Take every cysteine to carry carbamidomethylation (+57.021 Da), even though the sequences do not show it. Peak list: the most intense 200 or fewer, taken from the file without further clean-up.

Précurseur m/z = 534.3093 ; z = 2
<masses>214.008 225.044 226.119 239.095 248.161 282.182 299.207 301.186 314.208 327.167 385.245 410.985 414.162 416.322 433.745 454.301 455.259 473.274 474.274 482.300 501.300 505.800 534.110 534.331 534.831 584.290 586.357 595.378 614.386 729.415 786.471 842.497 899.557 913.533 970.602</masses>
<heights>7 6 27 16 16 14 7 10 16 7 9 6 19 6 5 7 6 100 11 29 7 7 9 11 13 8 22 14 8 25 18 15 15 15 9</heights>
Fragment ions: [(301.186, "y3 +GPK"), (501.300, "y4 +K(+72.02)"), (614.386, "y5 +I"), (729.415, "y6 +D"), (842.497, "y7 +L"), (913.533, "y8 +A"), (505.800, "y9++ +P"), (226.119, "b3 +GPA"), (282.182, "int PAL")]
Suggested sequence: GPALDIK(+72.02)GPK (75%); or none of these (25%)

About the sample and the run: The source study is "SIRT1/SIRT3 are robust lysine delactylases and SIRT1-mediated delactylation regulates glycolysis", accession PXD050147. The sample was sourced from Homo sapiens. HepG2 cell lysates were digested in solution with trypsin. Peptides were enriched with pan anti-Kla or pan anti-Kac antibody beads in NETN buffer, eluted with 0.1% TFA, and analysed label-free on a Q Exactive HF. Sample conditions: strain: HepG2; material: cells; health: hepatoblastoma; genotype: wild type; extract: lysine lactylation peptide enrichment (pan anti-Kla). Cleaved with trypsin. The instrument in this experiment was Q Exactive HF; ions were fragmented by HCD.